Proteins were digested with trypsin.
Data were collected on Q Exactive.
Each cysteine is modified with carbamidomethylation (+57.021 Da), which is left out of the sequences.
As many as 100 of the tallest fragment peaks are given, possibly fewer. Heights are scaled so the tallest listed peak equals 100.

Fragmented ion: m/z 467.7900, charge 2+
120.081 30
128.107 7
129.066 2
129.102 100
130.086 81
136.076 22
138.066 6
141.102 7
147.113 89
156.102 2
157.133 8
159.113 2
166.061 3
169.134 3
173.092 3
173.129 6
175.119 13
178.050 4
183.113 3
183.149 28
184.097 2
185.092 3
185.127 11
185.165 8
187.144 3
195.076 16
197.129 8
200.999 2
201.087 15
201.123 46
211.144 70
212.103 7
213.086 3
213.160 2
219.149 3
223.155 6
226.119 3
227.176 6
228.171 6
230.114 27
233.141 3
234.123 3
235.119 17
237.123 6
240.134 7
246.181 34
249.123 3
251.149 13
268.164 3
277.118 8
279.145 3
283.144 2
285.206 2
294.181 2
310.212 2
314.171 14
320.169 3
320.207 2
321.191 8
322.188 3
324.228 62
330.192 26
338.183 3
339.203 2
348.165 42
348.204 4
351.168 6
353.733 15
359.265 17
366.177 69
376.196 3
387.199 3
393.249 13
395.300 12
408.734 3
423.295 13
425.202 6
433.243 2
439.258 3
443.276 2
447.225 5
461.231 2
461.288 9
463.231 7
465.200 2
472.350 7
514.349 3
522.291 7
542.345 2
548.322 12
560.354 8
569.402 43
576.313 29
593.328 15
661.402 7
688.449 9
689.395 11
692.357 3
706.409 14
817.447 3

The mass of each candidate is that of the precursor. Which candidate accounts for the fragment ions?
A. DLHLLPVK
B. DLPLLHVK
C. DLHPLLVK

(C)
The matched b and y ions number 8 for A, 5 for B and 11 for C.

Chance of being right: 99%
Peak labels:
  129.10 y1-18
  130.09 y1-17
  147.11 y1
  201.12 a2
  228.17 y2-18
  246.18 y2
  285.21 y5^2
  324.23 internal PLL
  338.18 a3
  348.17 b3-18
  348.20 internal LHP
  353.73 y6^2
  359.27 y3
  366.18 b3
  423.30 internal PLLV
  461.29 internal LHPL
  463.23 b4
  472.35 y4
  548.32 a5
  569.40 y5
  576.31 b5
  661.40 a6
  689.40 b6